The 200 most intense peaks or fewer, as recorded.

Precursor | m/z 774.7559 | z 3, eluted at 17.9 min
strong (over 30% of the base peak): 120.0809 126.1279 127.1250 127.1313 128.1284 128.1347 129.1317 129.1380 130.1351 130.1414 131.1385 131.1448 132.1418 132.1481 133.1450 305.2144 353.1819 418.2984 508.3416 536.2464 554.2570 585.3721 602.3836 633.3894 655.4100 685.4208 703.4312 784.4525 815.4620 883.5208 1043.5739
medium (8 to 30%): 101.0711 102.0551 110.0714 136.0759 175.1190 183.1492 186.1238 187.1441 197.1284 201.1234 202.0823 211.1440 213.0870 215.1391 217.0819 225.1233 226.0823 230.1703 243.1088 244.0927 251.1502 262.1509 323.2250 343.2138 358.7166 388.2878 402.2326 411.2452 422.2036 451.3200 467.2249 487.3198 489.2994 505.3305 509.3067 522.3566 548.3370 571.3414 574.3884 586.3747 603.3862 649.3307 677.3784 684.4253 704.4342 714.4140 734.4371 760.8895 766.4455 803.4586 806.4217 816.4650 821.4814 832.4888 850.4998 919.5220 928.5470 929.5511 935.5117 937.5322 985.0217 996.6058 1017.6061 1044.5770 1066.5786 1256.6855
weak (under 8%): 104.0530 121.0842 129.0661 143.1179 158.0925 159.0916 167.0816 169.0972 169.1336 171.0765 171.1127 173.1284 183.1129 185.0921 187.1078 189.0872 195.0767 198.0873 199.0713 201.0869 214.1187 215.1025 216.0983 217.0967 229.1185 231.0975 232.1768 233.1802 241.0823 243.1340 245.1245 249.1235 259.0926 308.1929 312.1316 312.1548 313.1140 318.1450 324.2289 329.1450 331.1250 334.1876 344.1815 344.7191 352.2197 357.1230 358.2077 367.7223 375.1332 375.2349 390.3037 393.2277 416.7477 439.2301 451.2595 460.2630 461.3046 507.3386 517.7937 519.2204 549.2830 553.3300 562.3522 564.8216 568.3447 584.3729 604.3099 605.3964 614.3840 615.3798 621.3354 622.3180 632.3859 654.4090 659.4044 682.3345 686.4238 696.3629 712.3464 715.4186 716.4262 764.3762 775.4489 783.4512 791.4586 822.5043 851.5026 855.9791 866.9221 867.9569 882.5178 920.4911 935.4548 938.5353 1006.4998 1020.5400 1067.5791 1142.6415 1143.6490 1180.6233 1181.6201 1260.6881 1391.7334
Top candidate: [TMTpro]-PSLTFSENVDLTEPIISR
Certainty: secure, 99%
Calculated monoisotopic mass: 2321.2439 Da | Matched intensity: 55% | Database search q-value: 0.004 | Protein match: DNA replication licensing factor MCM2 (Mcm2, P97310) | Position in protein: 639-656 | Order taken from the database: P1-S2, P14-I15
Fragment annotation:
175.12 → y1
262.15 → y2
375.23 → y3
585.37 → y5
714.41 → y6
815.46 → y7
928.55 → y8
1043.57 → y9
1142.64 → y10
1256.69 → y11
489.30 → b2
602.38 → b3
703.43 → b4
850.50 → b5
937.53 → b6
1066.58 → b7
1180.62 → b8
158.09 → y1-NH3
245.12 → y2-NH3
358.21 → y3-NH3
568.34 → y5-NH3
584.37 → b3-H2O
685.42 → b4-H2O
832.49 → b5-H2O
919.52 → b6-H2O
461.30 → a2
574.39 → a3
822.50 → a5
313.11 → SEN-H2O internal
324.23 → PII internal
329.15 → NVD internal
331.13 → SEN internal
344.18 → LTE internal
102.06 → Imm-E
120.08 → Imm-F
305.21 → cleaved tag
126.13 → reporter ion
127.13 → reporter ion
127.13 → reporter ion
128.13 → reporter ion
128.13 → reporter ion
129.13 → reporter ion
129.14 → reporter ion
130.14 → reporter ion
130.14 → reporter ion
131.14 → reporter ion
131.14 → reporter ion
132.14 → reporter ion
132.15 → reporter ion
133.15 → reporter ion
121.08 → Imm-F iso1
586.37 → y5 iso1
603.39 → b3 iso1
686.42 → b4-H2O iso1
704.43 → b4 iso1
715.42 → y6 iso1
816.47 → y7 iso1
851.50 → b5 iso1
929.55 → y8 iso1
938.54 → b6 iso1
1044.58 → y9 iso1
1067.58 → b7 iso1
1143.65 → y10 iso1
1181.62 → b8 iso1

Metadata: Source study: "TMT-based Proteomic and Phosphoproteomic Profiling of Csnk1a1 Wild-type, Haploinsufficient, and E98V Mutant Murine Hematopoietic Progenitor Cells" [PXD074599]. Origin (species): Mus musculus. Sample conditions: material: hematopoietic progenitor cells; extract: total proteome; mixed genotypes: Csnk1a1 wild type, heterozygous floxed, haploinsufficient, E98V mutant; fraction: 28. Peptides were generated by digestion with trypsin. Which instrument and fragmentation? Orbitrap Exploris 480 and HCD.